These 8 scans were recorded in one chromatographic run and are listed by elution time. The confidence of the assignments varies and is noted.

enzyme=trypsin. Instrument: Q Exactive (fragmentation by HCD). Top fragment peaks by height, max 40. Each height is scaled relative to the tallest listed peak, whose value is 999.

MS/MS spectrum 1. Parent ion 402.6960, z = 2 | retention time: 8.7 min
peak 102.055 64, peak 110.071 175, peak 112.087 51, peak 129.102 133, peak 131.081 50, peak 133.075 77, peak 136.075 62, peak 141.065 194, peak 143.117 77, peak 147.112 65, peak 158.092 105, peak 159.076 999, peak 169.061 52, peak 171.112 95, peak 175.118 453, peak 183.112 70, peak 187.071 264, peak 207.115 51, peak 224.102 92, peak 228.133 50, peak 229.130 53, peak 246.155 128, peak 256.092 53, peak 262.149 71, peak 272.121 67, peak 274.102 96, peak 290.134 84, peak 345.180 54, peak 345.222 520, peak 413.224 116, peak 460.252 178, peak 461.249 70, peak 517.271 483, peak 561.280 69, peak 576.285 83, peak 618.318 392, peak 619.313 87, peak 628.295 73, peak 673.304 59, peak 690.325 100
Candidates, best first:
1) DATGDVAR (prob. 0.99)
Precursor error: +0.1 ppm
Order taken from the database: none
Peak labels:
175.118 y1
246.155 y2
345.222 y3
460.252 y4
517.271 y5
618.318 y6
345.180 y7++
187.071 b2
158.092 y1-NH3
229.130 y2-NH3
169.061 b2-H2O
159.076 a2
143.117 internal VA-CO
171.112 internal VA
256.092 internal TGD-H2O
272.121 internal GDV
274.102 internal TGD
112.087 imm. R-NH3

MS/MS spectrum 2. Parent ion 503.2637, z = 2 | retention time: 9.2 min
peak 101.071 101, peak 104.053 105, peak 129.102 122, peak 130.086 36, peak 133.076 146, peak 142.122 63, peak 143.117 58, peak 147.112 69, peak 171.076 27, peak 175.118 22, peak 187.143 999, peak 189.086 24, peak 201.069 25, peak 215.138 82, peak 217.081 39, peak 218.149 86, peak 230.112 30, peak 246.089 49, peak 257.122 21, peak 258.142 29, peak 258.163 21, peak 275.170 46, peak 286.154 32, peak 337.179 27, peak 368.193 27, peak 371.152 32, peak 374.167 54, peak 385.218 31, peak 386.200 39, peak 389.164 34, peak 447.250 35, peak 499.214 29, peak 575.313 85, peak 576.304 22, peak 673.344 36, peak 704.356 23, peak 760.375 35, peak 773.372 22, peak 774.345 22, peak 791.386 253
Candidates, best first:
1) TISEATQQK (prob. 0.90)
Precursor error: -1.0 ppm
Order taken from the database: T1-I2, A5-Q7
Peak labels:
147.112 y1
275.170 y2
575.313 y5
704.356 y6
791.386 y7
215.138 b2
129.102 y1-H2O
130.086 y1-NH3
258.142 y2-NH3
385.218 y3-H2O
386.200 y3-NH3
773.372 y7-H2O
187.143 a2
189.086 internal SE-CO
217.081 internal SE
230.112 internal TQ
257.122 internal QQ
389.164 internal SEAT
101.071 imm. Q

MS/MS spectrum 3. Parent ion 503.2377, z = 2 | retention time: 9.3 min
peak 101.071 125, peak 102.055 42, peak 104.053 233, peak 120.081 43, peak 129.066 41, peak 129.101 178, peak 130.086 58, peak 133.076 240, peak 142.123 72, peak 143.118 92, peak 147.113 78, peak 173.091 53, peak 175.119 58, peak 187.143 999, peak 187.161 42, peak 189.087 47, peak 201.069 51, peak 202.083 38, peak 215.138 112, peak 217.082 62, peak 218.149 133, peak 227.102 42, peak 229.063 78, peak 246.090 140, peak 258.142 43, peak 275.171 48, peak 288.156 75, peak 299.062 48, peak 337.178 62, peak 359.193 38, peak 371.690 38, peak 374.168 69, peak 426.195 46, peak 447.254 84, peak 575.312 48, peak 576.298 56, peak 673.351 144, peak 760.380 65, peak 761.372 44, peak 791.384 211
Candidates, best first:
1) MNSPEAQTK (prob. 0.95)
Precursor error: +1.1 ppm
Order taken from the database: M1-N2, A6-T8
Peak labels:
147.113 y1
447.254 y4
576.298 y5
673.351 y6
337.178 y6++
760.380 y7
246.090 b2
129.101 y1-H2O
130.086 y1-NH3
359.193 y3-NH3
371.690 y7-H2O++
229.063 b2-NH3
426.195 internal PEAQ
101.071 imm. Q
102.055 imm. E
104.053 imm. M

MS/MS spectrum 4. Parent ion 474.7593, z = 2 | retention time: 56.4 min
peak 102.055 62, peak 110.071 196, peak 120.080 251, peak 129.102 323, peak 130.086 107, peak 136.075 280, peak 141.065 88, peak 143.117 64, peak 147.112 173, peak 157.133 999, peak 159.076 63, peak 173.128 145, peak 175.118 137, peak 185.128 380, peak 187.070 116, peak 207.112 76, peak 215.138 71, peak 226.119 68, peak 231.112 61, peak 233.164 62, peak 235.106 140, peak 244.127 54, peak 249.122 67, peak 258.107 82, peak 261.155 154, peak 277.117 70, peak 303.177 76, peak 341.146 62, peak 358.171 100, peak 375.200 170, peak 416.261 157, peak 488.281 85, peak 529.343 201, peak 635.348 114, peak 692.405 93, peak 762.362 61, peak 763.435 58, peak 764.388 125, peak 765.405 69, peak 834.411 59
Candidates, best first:
1) ALEFINNK (prob. 0.99)
Precursor error: -3.8 ppm
Order taken from the database: A1-L2
Peak labels:
147.112 y1
261.155 y2
375.200 y3
488.281 y4
635.348 y5
764.388 y6
185.128 b2
129.102 y1-H2O
130.086 y1-NH3
244.127 y2-NH3
358.171 y3-NH3
157.133 a2
249.122 internal EF-CO
277.117 internal EF
102.055 imm. E
120.080 imm. F

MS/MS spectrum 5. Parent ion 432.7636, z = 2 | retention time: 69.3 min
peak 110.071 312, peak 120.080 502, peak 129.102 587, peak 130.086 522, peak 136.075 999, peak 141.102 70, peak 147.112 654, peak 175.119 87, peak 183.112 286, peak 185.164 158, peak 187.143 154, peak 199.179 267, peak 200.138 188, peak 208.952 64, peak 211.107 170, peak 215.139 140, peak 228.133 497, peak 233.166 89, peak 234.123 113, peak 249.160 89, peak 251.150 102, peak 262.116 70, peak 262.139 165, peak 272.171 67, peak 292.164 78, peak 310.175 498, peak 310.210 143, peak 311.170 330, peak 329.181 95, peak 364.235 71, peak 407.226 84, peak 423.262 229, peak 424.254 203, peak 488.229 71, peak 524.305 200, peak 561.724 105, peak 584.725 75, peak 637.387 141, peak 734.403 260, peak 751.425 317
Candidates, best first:
1) INLTLYK (prob. 0.98)
Precursor error: +1.1 ppm
Order taken from the database: none
Peak labels:
147.112 y1
310.175 y2
423.262 y3
524.305 y4
637.387 y5
751.425 y6
228.133 b2
129.102 y1-H2O
130.086 y1-NH3
292.164 y2-H2O
734.403 y6-NH3
211.107 b2-NH3
200.138 a2
187.143 internal LT-CO
215.139 internal LT
311.170 internal NLT-H2O
329.181 internal NLT
136.075 imm. Y

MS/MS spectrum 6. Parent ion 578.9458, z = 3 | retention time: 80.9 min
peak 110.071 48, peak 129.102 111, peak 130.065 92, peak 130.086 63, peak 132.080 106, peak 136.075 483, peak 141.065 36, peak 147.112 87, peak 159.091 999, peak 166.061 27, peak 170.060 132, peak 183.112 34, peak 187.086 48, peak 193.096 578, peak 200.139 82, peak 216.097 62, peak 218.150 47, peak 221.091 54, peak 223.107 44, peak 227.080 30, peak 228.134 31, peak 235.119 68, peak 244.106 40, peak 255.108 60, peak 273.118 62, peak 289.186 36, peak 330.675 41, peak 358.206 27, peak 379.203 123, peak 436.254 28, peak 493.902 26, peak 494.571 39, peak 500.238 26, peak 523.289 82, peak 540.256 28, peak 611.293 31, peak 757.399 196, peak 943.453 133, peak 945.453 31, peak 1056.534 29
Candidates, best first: not identified

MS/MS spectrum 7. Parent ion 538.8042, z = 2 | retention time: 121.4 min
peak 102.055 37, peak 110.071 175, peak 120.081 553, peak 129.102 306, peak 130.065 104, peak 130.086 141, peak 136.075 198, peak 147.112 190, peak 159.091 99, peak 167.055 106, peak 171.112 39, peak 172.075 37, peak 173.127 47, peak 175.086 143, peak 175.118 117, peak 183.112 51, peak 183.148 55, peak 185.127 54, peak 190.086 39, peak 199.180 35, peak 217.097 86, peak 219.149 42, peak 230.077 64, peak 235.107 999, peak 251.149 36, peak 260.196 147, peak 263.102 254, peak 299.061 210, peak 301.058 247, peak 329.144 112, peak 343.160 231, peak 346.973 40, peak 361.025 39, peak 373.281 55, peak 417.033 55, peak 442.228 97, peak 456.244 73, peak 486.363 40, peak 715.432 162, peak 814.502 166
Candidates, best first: unknown

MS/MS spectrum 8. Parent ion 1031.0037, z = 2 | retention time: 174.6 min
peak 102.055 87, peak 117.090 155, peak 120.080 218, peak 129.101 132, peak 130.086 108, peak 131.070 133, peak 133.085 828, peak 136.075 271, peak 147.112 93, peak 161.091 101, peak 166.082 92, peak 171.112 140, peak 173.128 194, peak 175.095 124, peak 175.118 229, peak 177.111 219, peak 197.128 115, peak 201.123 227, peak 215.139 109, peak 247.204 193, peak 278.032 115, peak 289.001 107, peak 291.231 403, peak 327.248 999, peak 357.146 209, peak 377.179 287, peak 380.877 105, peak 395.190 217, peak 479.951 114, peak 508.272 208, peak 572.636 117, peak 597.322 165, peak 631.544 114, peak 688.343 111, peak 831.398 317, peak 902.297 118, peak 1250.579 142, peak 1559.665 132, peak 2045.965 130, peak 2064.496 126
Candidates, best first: not identified